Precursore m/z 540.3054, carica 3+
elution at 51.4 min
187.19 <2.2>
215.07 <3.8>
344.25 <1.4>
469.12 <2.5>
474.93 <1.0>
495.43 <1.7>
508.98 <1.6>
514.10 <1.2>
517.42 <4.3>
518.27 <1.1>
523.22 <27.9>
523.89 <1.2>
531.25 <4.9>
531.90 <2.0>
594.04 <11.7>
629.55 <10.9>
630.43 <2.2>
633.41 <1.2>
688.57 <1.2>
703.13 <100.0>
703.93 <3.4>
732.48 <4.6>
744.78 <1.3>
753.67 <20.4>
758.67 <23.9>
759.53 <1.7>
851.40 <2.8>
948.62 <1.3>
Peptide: LTFAGIEKEIGELAK (high, 99%)
Modified residues: none | Elemental formula: C74H123N17O23 | Monoisotopic mass: 1617.8978 Da | Error: -2.1 ppm | Species: Bacillus subtilis | Observed mass: 1617.894 Da | Residues whose order the peaks leave open: G5-E7, E9-I10, G11-K15
Annotated peaks:
187.19 <2.2> "a2"
215.07 <3.8> "b2"
344.25 <1.4> "n/a"
469.12 <2.5> "y13+++"
474.93 <1.0> "n/a"
495.43 <1.7> "n/a"
508.98 <1.6> "n/a"
514.10 <1.2> "n/a"
517.42 <4.3> "y5"
518.27 <1.1> "y5 13C"
523.22 <27.9> "n/a"
523.89 <1.2> "n/a"
531.25 <4.9> "n/a"
531.90 <2.0> "n/a"
594.04 <11.7> "y11++"
629.55 <10.9> "y12++"
630.43 <2.2> "n/a"
633.41 <1.2> "n/a"
688.57 <1.2> "n/a"
703.13 <100.0> "y13++"
703.93 <3.4> "n/a"
732.48 <4.6> "b7"
744.78 <1.3> "n/a"
753.67 <20.4> "y14++"
758.67 <23.9> "n/a"
759.53 <1.7> "y7"
851.40 <2.8> "n/a"
948.62 <1.3> "n/a"

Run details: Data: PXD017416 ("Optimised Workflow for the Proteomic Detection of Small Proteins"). The sample was taken from Bacillus subtilis subsp. subtilis str. 168. Recorded for this sample: strain: 168 trp+; material: cells (intracellular proteins); extract: Arg-C digest; method: LTQ Orbitrap Elite, CID. Ions fragmented via CID. MS2 resolution: low (0.5 m/z tolerance).